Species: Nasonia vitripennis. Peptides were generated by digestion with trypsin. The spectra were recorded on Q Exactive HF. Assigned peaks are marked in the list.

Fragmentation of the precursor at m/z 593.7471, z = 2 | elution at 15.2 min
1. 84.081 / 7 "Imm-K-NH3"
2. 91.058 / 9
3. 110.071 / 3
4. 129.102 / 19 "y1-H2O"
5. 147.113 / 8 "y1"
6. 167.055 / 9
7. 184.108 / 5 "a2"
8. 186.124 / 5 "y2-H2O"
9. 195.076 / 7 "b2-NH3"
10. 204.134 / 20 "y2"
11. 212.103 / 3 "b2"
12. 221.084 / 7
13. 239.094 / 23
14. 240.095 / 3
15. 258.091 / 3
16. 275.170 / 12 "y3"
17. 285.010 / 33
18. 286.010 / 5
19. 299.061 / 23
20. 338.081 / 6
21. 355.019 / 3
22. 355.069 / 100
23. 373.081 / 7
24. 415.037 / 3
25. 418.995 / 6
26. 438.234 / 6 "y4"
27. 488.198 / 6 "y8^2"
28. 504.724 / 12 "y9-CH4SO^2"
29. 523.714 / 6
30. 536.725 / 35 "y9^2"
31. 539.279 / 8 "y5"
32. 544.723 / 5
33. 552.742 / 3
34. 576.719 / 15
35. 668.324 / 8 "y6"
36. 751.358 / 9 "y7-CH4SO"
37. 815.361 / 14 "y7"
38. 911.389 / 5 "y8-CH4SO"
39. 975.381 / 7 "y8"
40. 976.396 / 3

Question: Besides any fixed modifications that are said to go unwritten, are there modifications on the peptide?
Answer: Yes. On the peptide: carbamidomethylation on C3 and oxidation on M4.

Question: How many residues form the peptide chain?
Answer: Its length is 10 residues.

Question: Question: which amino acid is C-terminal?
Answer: That is lysine (K).

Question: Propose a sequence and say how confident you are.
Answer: NPC[+57.0215]M[+15.9949]ETYAGK 99%

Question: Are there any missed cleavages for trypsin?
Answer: Missed cleavages: none.

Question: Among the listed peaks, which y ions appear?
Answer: y1, y2, y3, y4, y5, y6, y7, y8 and y9.